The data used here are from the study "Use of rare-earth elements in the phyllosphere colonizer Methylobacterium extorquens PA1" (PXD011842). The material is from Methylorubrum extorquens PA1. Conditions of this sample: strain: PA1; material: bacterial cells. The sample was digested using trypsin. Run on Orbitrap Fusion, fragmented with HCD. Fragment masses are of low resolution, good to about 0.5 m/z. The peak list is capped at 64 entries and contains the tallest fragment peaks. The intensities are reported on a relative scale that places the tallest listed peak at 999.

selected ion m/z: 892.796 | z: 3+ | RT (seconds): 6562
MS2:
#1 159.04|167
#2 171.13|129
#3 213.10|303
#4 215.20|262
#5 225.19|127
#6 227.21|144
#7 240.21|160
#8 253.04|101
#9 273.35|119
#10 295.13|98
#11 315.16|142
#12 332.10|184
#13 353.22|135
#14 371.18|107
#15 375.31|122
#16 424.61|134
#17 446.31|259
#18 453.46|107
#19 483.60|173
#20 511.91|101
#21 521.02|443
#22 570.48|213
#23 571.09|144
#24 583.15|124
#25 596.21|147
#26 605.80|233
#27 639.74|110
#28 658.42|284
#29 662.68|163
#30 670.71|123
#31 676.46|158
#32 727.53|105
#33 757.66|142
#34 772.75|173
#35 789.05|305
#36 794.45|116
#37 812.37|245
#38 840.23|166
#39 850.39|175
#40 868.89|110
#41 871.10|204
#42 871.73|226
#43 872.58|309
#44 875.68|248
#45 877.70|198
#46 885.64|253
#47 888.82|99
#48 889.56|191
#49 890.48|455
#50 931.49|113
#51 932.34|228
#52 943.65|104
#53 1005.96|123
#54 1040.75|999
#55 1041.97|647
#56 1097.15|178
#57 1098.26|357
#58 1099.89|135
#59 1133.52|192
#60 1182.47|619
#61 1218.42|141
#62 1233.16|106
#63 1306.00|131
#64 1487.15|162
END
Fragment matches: y6 at 658.42, y7 +V at 757.66, y9 +DA at 943.65, y10 +P at 1040.75, y10++ at 521.02, y13++ +DAL at 670.71, y20++ at 1133.52, y21++ +P at 1182.47, b2-H2O at 225.19, a2 at 215.20, y15++ or y22+++ at 812.37, imm. W at 159.04
Candidates:
- ELAPDWVIEHFDALPDAVDALLAR, probability 90%
Chemical formula: C123H186N30O37 | Explained intensity: 28% | Bonds covered: 7 of 23 | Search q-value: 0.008 | Protein's organism: Methylorubrum extorquens | Measured neutral mass: 2675.366 Da